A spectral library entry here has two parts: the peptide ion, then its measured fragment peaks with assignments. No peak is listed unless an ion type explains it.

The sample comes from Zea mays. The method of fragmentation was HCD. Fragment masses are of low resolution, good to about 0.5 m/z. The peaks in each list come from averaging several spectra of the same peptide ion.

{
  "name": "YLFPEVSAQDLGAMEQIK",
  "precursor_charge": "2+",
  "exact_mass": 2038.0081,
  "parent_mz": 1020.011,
  "ms2": [[147.16, 29.1, "y1+"], [249.18, 98.2, "a2+"], [277.17, 100.0, "b2+"], [517.39, 41.6, "y4+"], [776.54, 67.1, "y7+"], [777.59, 30.2, "y7+ 13C"], [808.67, 79.2, "y15++"], [889.57, 57.6, "y8+"], [890.59, 28.2, "y8+ 13C"], [1004.57, 46.5, "y9+"], [1005.59, 30.2, "y9+ 13C"], [1115.64, 35.0, "y10-NH3+"], [1132.64, 32.3, "y10+"], [1203.65, 41.7, "y11+"], [1204.61, 25.2, "y11+ 13C"], [1290.73, 97.0, "y12+"], [1291.72, 67.2, "y12+ 13C"], [1389.84, 33.2, "y13+"], [1518.86, 29.9, "y14+"], [1615.90, 47.5, "y15+"], [1616.92, 44.5, "y15+ 13C"]]
}
Match confidence: 0.99

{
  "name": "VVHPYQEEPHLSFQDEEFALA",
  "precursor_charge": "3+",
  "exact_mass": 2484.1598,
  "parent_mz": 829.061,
  "ms2": [[203.23, 12.3, "y2+"], [217.22, 8.6, "b4++"], [336.31, 36.2, "b3+"], [773.65, 7.8, "b13-H2O++"], [846.71, 22.8, "b14++"], [904.19, 36.1, "b15++"], [954.68, 7.8, "a8+"], [968.72, 37.4, "b16++"], [982.58, 11.4, "b8+"], [983.60, 6.8, "b8+ 13C"], [1024.24, 8.0, "b17-H2O++"], [1033.26, 100.0, "b17++"], [1106.81, 24.8, "b18++"], [1142.27, 19.9, "b19++"], [1329.77, 6.4, "b11+"]]
}
Match confidence: 0.99